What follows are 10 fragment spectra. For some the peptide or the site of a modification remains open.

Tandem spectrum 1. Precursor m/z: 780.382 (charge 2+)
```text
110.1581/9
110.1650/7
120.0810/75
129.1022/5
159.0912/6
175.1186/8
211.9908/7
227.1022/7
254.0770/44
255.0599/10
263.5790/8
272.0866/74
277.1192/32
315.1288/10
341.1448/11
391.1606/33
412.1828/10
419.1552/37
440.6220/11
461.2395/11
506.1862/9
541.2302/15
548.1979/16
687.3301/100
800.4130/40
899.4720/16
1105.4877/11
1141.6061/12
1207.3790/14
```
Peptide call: (ac)-NDFEIVLPENAEK, probability 85%; alternatively another sequence or form, probability 15%
Modifications: acetylation on the N-terminus | Cleavages seen: 6 of 12 | Protein match: Cell division cycle 5-like protein (CDC5L, Q99459) | Protein's organism: Homo sapiens | Precursor neutral mass: 1558.749 Da
Matched peaks:
| m/z | ion |
|---|---|
| 120.0810 | imm F |
| 129.1022 | y1-H2O |
| 227.1022 | int. PE |
| 254.0770 | b2-H2O |
| 255.0599 | b2-NH3 |
| 272.0866 | b2 |
| 277.1192 | int. FE |
| 315.1288 | int. ENA |
| 341.1448 | int. PEN |
| 391.1606 | a3 |
| 412.1828 | int. PENA |
| 419.1552 | b3 |
| 461.2395 | y4 |
| 548.1979 | b4 |
| 687.3301 | y6 |
| 800.4130 | y7 |
| 1141.6061 | y10 |

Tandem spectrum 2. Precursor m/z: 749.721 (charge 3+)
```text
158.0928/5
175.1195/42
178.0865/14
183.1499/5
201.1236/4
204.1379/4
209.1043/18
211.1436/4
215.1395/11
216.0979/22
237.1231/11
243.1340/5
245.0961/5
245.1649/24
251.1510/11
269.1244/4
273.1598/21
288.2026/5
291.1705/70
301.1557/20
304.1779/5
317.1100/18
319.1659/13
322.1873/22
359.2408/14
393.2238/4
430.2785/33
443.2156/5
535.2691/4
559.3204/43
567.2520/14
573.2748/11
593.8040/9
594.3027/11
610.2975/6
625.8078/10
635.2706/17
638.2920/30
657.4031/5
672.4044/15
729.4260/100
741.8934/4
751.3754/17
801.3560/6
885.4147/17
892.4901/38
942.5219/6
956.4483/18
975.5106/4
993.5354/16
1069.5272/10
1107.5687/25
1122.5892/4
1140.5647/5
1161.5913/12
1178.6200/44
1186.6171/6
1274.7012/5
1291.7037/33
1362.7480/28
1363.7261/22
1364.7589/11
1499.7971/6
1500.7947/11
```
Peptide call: (ac)-LYSNDIHAIANTYGIEAALR, probability 85%; alternatively another sequence or form, probability 15%
Modifications: acetylation on the N-terminus | Cleavages seen: 16 of 19 | Protein match: DNA-directed RNA polymerase I subunit RPA1 (POLR1A, O95602) | Protein's organism: Homo sapiens | Precursor neutral mass: 2246.141 Da
Matched peaks:
| m/z | ion |
|---|---|
| 158.0928 | y1-NH3 |
| 175.1195 | y1 |
| 209.1043 | int. HA |
| 215.1395 | int. IE-CO |
| 216.0979 | int. NT |
| 243.1340 | int. IE |
| 251.1510 | int. IH |
| 288.2026 | y2 |
| 291.1705 | a2 |
| 301.1557 | b2-H2O |
| 317.1100 | int. SND |
| 319.1659 | b2 |
| 322.1873 | int. IHA |
| 359.2408 | y3 |
| 393.2238 | int. HAIA |
| 430.2785 | y4 |
| 535.2691 | b9^2 |
| 559.3204 | y5 |
| 635.2706 | b5 |
| 672.4044 | y6 |
| 729.4260 | y7 |
| 741.8934 | y14-NH3^2 |
| 885.4147 | b7 |
| 892.4901 | y8 |
| 956.4483 | b8 |
| 993.5354 | y9 |
| 1069.5272 | b9 |
| 1107.5687 | y10 |
| 1140.5647 | b10 |
| 1161.5913 | y11-NH3 |
| 1178.6200 | y11 |
| 1291.7037 | y12 |
| 1362.7480 | y13 |
| 1499.7971 | y14 |

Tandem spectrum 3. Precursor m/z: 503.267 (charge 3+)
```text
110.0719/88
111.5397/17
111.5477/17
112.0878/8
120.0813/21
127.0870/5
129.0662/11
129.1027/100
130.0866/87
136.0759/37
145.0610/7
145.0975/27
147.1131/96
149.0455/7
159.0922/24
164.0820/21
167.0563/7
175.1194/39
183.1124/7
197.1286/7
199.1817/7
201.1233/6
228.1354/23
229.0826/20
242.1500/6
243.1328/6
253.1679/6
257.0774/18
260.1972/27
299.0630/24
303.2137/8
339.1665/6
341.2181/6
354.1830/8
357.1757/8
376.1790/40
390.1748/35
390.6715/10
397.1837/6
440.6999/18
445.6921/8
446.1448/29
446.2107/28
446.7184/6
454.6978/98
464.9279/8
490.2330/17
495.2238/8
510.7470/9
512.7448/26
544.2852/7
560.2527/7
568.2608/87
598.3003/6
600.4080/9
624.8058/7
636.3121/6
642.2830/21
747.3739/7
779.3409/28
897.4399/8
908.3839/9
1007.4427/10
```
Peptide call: N(deam)GERPSHEVQIIK, probability 90%
Modifications: deamidation on N1 | Cleavages seen: 8 of 12 | Protein match: RNA helicase aquarius (AQR, O60306) | Protein's organism: Homo sapiens | Precursor neutral mass: 1506.779 Da
Matched peaks:
| m/z | ion |
|---|---|
| 110.0719 | imm H |
| 112.0878 | imm R-NH3 |
| 129.1027 | y1-H2O |
| 130.0866 | y1-NH3 |
| 145.0610 | a2 |
| 147.1131 | y1 |
| 228.1354 | int. VQ |
| 242.1500 | int. QI |
| 260.1972 | y2 |
| 339.1665 | int. EVQ-H2O |
| 341.2181 | int. VQI |
| 357.1757 | int. EVQ |
| 390.1748 | b7^2 |
| 445.6921 | b8-H2O^2 |
| 454.6978 | b8^2 |
| 464.9279 | y12^3 |
| 495.2238 | b9-H2O^2 |
| 568.2608 | b10^2 |
| 600.4080 | y5 |
| 624.8058 | b11^2 |
| 642.2830 | b6 |
| 779.3409 | b7 |
| 908.3839 | b8 |
| 1007.4427 | b9 |

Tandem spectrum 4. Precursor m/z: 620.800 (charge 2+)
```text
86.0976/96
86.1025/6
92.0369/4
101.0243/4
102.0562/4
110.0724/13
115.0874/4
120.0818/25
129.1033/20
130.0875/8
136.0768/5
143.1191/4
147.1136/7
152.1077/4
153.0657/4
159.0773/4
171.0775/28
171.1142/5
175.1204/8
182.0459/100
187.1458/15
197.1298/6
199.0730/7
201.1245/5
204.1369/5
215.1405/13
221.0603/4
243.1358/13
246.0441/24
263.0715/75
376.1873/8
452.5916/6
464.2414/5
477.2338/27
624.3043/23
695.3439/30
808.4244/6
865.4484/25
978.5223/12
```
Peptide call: DM(ox)IGIAFTGS(fo)GK, probability 85%; alternatively another sequence or form, probability 15%
Modifications: oxidation on M2 and formylation on S10 | Cleavages seen: 9 of 11 | Protein match: Probable ATP-dependent RNA helicase DDX41 (DDX41, Q9UJV9) | Protein's organism: Homo sapiens | Precursor neutral mass: 1239.585 Da
Matched peaks:
| m/z | ion |
|---|---|
| 86.0976 | imm L/I |
| 120.0818 | imm F |
| 129.1033 | y1-H2O |
| 130.0875 | y1-NH3 |
| 143.1191 | int. IG-CO |
| 147.1136 | y1 |
| 159.0773 | int. TG |
| 171.1142 | int. IG |
| 199.0730 | b2-CH4SO |
| 204.1369 | y2 |
| 263.0715 | b2 |
| 376.1873 | y4 |
| 477.2338 | y5 |
| 624.3043 | y6 |
| 695.3439 | y7 |
| 808.4244 | y8 |
| 865.4484 | y9 |
| 978.5223 | y10 |

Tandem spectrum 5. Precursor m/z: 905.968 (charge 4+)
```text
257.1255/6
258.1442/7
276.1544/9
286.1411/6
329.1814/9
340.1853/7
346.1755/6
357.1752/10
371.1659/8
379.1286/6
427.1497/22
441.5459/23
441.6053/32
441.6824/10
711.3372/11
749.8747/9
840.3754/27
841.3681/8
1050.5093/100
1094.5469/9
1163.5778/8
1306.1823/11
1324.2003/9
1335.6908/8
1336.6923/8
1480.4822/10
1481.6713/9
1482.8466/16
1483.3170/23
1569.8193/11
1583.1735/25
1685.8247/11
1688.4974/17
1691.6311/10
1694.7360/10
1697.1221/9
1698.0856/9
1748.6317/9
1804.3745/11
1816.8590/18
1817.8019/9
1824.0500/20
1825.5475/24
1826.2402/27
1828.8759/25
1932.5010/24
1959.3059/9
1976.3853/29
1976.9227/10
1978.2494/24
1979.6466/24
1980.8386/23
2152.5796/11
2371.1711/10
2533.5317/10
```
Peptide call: GEGILITSHGELQYYLSLLNQQLPIESQM(diox)VSK, probability 35%; alternatively another sequence or form, probability 65%
Precursor neutral mass: 3619.843 Da
Matched peaks:
| m/z | ion |
|---|---|
| 329.1814 | a4 |
| 340.1853 | int. PIE |
| 357.1752 | b4 |
| 371.1659 | int. NQQ |
| 379.1286 | int. SQM(diox) |
| 711.3372 | y6 |
| 749.8747 | b14^2 |
| 840.3754 | y7 |
| 1050.5093 | y9 |
| 1094.5469 | b11 |
| 1163.5778 | y10 |
| 1335.6908 | b13 |
| 1336.6923 | b13 iso1 |
| 1685.8247 | b30-NH3^2 |

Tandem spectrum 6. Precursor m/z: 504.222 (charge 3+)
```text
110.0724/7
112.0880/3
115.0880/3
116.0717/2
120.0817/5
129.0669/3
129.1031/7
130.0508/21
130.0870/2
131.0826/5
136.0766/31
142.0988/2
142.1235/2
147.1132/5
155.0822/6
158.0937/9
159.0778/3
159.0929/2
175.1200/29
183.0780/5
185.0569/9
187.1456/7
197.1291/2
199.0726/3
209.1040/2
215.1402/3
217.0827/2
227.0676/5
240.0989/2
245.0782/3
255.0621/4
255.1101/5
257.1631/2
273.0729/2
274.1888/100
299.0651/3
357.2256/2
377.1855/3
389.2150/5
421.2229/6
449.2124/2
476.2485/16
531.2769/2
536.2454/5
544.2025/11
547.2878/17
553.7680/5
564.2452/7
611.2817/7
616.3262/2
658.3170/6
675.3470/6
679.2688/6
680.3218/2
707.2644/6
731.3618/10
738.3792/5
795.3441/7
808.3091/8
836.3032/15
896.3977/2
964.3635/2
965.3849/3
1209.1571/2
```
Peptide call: (ac)-DDDRYEQASDVR, probability 85%; alternatively another sequence or form, probability 15%
Modifications: acetylation on the N-terminus | Cleavages seen: 9 of 11 | Protein match: Transcription initiation factor TFIID subunit 4 (TAF4, O00268) | Protein's organism: Homo sapiens | Precursor neutral mass: 1509.644 Da
Matched peaks:
| m/z | ion |
|---|---|
| 112.0880 | imm R-NH3 |
| 130.0508 | a1 |
| 131.0826 | int. AS-CO |
| 136.0766 | imm Y |
| 158.0937 | y1-NH3 |
| 159.0778 | int. AS |
| 175.1200 | y1 |
| 245.0782 | a2 |
| 255.0621 | b2-H2O |
| 257.1631 | y2-NH3 |
| 273.0729 | b2 |
| 274.1888 | y2 |
| 389.2150 | y3 |
| 476.2485 | y4 |
| 544.2025 | b4 |
| 547.2878 | y5 |
| 553.7680 | y9-NH3^2 |
| 564.2452 | int. DRYE |
| 611.2817 | y10-NH3^2 |
| 658.3170 | y6-NH3 |
| 675.3470 | y6 |
| 679.2688 | a5 |
| 707.2644 | b5 |
| 808.3091 | a6 |
| 836.3032 | b6 |
| 964.3635 | b7 |

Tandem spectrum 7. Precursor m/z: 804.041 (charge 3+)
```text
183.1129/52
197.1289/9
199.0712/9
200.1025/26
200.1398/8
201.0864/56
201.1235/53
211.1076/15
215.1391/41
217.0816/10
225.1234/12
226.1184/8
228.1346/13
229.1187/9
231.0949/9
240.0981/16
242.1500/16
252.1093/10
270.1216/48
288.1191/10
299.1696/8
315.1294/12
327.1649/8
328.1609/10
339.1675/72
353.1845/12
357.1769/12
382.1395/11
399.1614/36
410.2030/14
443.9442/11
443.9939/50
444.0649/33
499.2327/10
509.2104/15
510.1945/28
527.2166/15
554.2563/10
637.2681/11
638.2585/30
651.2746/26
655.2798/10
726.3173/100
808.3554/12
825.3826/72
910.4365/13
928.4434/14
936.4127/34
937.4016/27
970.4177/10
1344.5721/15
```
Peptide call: EVQADKEQSEAELQVAQQENH, probability 99%
Modifications: none | Cleavages seen: 10 of 20 | Protein match: Calcium-binding and coiled-coil domain-containing protein 1 (CALCOCO1, Q9P1Z2) | Protein's organism: Homo sapiens | Precursor neutral mass: 2409.101 Da
Matched peaks:
| m/z | ion |
|---|---|
| 199.0712 | int. SE-H2O |
| 200.1025 | int. QA |
| 200.1398 | int. VQ-CO |
| 201.0864 | int. EA |
| 201.1235 | a2 |
| 211.1076 | b2-H2O |
| 217.0816 | int. SE |
| 228.1346 | int. VQ |
| 229.1187 | b2 |
| 242.1500 | int. LQ |
| 252.1093 | y2-H2O |
| 270.1216 | y2 |
| 288.1191 | int. SEA |
| 299.1696 | int. VQA |
| 315.1294 | int. QAD |
| 327.1649 | b6-H2O^2 |
| 328.1609 | int. AQQ |
| 339.1675 | b3-H2O |
| 357.1769 | b3 |
| 382.1395 | y3-NH3 |
| 399.1614 | y3 |
| 410.2030 | b4-H2O |
| 499.2327 | b9-H2O^2 |
| 509.2104 | y4-H2O |
| 510.1945 | y4-NH3 |
| 527.2166 | y4 |
| 637.2681 | y5-H2O |
| 638.2585 | y5-NH3 |
| 655.2798 | y5 |
| 726.3173 | y6 |
| 808.3554 | y7-NH3 |
| 825.3826 | y7 |
| 910.4365 | b8-H2O |
| 928.4434 | b8 |
| 936.4127 | y8-NH3 |
| 1344.5721 | b12 |

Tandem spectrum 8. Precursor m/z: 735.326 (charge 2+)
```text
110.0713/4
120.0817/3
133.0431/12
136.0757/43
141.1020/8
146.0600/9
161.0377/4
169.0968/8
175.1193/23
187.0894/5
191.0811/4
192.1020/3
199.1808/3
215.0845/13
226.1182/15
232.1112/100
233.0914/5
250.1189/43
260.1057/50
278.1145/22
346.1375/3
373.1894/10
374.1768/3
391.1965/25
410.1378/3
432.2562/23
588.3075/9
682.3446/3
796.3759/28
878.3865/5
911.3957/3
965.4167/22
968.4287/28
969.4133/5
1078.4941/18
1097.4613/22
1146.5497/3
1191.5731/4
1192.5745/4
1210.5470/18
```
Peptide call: C(cam)VIEGN(deam)NC(cam)TFVR, probability 98%
Modifications: carbamidomethylation on C1, deamidation on N6 and carbamidomethylation on C8 | Cleavages seen: 7 of 11 | Protein match: Poly(A) RNA polymerase, mitochondrial (MTPAP, Q9NVV4) | Protein's organism: Homo sapiens | Precursor neutral mass: 1468.637 Da
Matched peaks:
| m/z | ion |
|---|---|
| 120.0817 | imm F |
| 133.0431 | a1 |
| 175.1193 | y1 |
| 232.1112 | a2 |
| 260.1057 | b2 |
| 373.1894 | b3 |
| 682.3446 | y5 |
| 796.3759 | y6 |
| 911.3957 | y7 |
| 968.4287 | y8 |
| 1097.4613 | y9 |
| 1210.5470 | y10 |

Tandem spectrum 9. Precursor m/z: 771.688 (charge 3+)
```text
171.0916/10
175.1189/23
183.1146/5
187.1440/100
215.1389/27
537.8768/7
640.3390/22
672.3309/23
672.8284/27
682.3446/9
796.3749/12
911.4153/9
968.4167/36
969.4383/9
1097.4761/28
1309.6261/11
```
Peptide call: TLADAEDKC(cam)VIEGN(deam)NC(cam)TFVR, probability 75%; alternatively TLADAEDKC(cam)VIEGNN(deam)C(cam)TFVR, probability 10%
Protein match: Poly(A) RNA polymerase, mitochondrial (MTPAP, Q9NVV4) | Protein's organism: Homo sapiens | Precursor neutral mass: 2312.042 Da
Matched peaks, assuming the first:
| m/z | ion |
|---|---|
| 175.1189 | y1 |
| 187.1440 | a2 |
| 215.1389 | b2 |
| 682.3446 | y5 |
| 796.3749 | y6 |
| 911.4153 | y7 |
| 968.4167 | y8 |
| 1097.4761 | y9 |
| 1309.6261 | y11 |

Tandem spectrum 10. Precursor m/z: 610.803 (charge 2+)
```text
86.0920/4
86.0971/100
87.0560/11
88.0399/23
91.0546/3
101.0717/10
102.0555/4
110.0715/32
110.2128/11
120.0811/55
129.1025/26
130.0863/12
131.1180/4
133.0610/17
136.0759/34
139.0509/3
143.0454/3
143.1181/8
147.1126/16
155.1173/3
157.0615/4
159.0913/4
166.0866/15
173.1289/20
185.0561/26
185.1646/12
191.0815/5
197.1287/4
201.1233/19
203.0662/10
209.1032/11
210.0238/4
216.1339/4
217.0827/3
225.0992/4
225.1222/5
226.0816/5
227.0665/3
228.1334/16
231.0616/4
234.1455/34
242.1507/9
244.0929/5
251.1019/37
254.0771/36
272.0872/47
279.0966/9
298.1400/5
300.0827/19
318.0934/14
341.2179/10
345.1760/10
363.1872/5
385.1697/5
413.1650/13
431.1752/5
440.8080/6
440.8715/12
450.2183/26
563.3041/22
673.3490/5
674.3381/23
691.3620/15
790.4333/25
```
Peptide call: DSS(fo)LVQLSESK, probability 80%; alternatively (fo)-DSSLVQLSESK, probability 5%; alternatively another sequence or form, probability 15%
Protein match: Calcium-binding and coiled-coil domain-containing protein 1 (CALCOCO1, Q9P1Z2) | Protein's organism: Homo sapiens | Precursor neutral mass: 1219.591 Da
Matched peaks, assuming the first:
| m/z | ion |
|---|---|
| 86.0971 | imm L/I |
| 88.0399 | a1 |
| 101.0717 | imm Q |
| 102.0555 | imm E |
| 129.1025 | y1-H2O |
| 130.0863 | y1-NH3 |
| 147.1126 | y1 |
| 173.1289 | int. LS-CO |
| 185.0561 | b2-H2O |
| 201.1233 | int. LS |
| 203.0662 | b2 |
| 216.1339 | y2-H2O |
| 217.0827 | int. SE |
| 228.1334 | int. VQ |
| 234.1455 | y2 |
| 242.1507 | int. QL |
| 300.0827 | b3-H2O |
| 318.0934 | b3 |
| 341.2179 | int. LVQ |
| 345.1760 | y3-H2O |
| 363.1872 | y3 |
| 413.1650 | b4-H2O |
| 431.1752 | b4 |
| 450.2183 | y4 |
| 563.3041 | y5 |
| 673.3490 | y6-H2O |
| 674.3381 | y6-NH3 |
| 691.3620 | y6 |
| 790.4333 | y7 |

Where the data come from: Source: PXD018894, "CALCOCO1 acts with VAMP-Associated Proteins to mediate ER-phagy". The analysed material came from Homo sapiens. Sample conditions: strain: Flp-In T-REx HEK293; material: cell lysate; genotype: stable expression of EGFP-CALCOCO1; treatment: bait: EGFP-CALCOCO1; extract: GFP immunoprecipitate. For digestion, trypsin was used. MS2 spectra: HCD, acquired on Q Exactive.